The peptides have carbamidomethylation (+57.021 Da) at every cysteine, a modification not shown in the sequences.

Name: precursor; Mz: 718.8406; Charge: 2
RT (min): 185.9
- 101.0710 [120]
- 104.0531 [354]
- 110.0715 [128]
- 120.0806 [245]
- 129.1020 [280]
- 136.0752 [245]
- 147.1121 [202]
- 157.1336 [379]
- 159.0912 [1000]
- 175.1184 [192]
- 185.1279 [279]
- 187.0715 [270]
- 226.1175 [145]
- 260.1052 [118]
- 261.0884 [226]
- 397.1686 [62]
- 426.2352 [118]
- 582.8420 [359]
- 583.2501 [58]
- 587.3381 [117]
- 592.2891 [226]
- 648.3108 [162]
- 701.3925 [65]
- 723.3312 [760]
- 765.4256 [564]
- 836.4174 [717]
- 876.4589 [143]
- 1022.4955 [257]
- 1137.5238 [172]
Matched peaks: 104.0531 -> Imm-M; 129.1020 -> y1-18; 147.1121 -> y1; 159.0912 -> Imm-W; 187.0715 -> b2; 397.1686 -> b4-18; 583.2501 -> b5-18; 592.2891 -> y5; 723.3312 -> y6; 836.4174 -> y7; 1022.4955 -> y8; 1137.5238 -> y9
Candidates:
1) EGLDWLMNETTK	near certain
Elemental formula: C62H97N15O22S
Matched intensity: 55%
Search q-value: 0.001
Protein match: DNA gyrase subunit B (gyrB, P13364)
Location: 723-734
Taxon: Pseudomonas putida
Order taken from the database: E1-G2, N8-T11

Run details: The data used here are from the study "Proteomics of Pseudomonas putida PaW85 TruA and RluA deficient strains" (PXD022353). The sample comes from Pseudomonas putida KT2440. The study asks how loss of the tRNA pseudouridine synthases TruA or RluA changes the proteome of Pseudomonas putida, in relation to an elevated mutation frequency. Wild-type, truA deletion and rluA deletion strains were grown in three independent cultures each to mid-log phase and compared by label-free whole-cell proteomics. Protease used: trypsin. Acquisition instrument: LTQ Orbitrap XL.